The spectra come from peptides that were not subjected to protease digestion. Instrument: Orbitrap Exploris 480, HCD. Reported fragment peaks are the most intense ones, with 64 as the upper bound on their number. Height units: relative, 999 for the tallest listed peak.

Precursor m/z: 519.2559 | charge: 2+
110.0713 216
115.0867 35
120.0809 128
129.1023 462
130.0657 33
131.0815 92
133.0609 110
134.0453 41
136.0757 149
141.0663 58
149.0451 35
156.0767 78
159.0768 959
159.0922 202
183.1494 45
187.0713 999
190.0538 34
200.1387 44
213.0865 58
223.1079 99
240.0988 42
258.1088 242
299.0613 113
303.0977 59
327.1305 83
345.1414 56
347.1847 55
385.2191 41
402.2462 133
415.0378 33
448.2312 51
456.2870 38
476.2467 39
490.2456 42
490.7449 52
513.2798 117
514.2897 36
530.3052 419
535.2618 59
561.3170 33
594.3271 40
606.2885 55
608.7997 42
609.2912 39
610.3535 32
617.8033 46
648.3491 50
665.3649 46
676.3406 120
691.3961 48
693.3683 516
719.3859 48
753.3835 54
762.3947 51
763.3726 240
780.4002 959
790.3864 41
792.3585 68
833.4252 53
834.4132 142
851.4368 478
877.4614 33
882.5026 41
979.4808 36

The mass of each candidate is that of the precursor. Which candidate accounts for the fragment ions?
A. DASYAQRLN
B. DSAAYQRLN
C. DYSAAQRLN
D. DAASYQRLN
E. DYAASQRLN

Answer: D, DAASYQRLN. Number of matched b and y ions: 6 for A, 7 for B, 4 for C, 11 for D and 4 for E.

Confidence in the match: 99%
What each peak is:
187.0713 b2
159.0768 a2
780.4002 y6
693.3683 y5
851.4368 y7
530.3052 y4
258.1088 b3
763.3726 y6-NH3
136.0757 Imm-Y
834.4132 y7-NH3
402.2462 y3
676.3406 y5-NH3
513.2798 y4-NH3
133.0609 y1
327.1305 b4-H2O
792.3585 b7
535.2618 internal SYQR
345.1414 b4
347.1847 y5²⁺
833.4252 y7-H2O
448.2312 internal YQR
762.3947 y6-H2O
240.0988 b3-H2O
385.2191 y3-NH3
561.3170 internal YQRL